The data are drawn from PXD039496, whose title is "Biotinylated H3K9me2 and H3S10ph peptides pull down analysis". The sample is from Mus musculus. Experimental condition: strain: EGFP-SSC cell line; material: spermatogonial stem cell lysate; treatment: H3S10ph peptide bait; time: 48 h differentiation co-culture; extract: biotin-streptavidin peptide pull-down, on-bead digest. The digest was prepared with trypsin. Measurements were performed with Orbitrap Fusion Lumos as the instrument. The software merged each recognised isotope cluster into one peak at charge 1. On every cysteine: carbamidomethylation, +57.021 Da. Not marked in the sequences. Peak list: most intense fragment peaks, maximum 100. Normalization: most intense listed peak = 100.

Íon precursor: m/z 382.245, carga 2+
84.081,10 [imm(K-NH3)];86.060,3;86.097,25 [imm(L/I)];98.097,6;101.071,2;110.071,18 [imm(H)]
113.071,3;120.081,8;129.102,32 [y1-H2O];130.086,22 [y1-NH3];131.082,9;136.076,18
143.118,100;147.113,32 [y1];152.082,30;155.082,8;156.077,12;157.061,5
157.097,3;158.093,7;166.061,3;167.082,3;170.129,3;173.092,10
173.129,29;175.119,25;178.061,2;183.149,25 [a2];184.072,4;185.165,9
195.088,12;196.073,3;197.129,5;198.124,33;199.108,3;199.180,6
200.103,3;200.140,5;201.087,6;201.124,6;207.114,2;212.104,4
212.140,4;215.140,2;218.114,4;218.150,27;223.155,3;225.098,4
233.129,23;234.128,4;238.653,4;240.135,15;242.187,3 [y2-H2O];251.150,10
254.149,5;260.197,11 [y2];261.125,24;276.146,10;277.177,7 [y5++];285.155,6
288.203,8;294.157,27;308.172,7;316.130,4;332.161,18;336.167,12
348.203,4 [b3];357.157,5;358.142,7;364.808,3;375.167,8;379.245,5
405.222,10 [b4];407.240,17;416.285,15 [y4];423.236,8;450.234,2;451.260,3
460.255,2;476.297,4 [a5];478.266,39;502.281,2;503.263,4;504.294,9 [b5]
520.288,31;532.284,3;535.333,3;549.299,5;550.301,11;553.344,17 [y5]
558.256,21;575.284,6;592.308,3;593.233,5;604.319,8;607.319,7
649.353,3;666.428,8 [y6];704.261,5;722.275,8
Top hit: PLHGVLK, probability 0.99
Modifications: none
Elemental formula: C36H62N10O8
Share of listed intensity explained: 23%
Bond coverage: 6 of 6
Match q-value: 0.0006